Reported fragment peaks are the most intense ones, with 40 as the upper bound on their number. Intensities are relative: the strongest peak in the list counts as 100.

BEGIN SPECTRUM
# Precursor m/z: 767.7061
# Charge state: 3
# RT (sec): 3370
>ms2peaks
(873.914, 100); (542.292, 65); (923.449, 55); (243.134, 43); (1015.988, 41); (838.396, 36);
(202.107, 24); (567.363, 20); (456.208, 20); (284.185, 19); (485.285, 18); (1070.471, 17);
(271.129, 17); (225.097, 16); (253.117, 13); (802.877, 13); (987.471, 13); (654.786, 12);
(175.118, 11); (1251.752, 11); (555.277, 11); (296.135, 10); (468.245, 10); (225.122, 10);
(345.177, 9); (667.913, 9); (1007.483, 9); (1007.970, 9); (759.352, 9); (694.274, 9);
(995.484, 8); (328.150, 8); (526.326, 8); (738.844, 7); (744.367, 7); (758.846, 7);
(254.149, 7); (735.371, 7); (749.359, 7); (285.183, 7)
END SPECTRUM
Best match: no peptide assigned
Neutral mass: 2300.096 Da

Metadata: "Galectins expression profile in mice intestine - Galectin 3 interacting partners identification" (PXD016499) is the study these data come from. This one is from Mus musculus. Recorded for this sample: strain: C57BL/6; material: jejunum enterocytes. Cleaved with trypsin. Fragmentation was carried out by HCD.